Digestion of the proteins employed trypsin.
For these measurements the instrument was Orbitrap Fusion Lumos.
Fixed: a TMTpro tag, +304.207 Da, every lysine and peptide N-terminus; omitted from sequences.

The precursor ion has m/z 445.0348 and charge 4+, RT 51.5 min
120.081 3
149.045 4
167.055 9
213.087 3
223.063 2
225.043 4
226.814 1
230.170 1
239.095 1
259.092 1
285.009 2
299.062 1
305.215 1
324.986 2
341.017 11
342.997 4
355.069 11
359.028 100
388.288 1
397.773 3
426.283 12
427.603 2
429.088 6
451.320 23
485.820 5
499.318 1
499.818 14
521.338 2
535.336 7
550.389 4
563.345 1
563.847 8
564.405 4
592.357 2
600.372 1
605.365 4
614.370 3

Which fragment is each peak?
451.320 y_1 +K, 550.389 y_2 +V, 397.773 b_2^2+ +GK, 426.283 b_3^2+ +G, 499.818 b_4^2+ +F, 535.336 b_5^2+ +A, 563.847 b_6^2+ +G, 614.370 b_7^2+ +T, 605.365 b_7-H2O^2+, 120.081 Imm-F, 305.215 whole tag

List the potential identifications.
GKGFAGTVK
Probability correct: 0.99
Other candidates: -

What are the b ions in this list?
b2, b3, b4, b5, b6 and b7.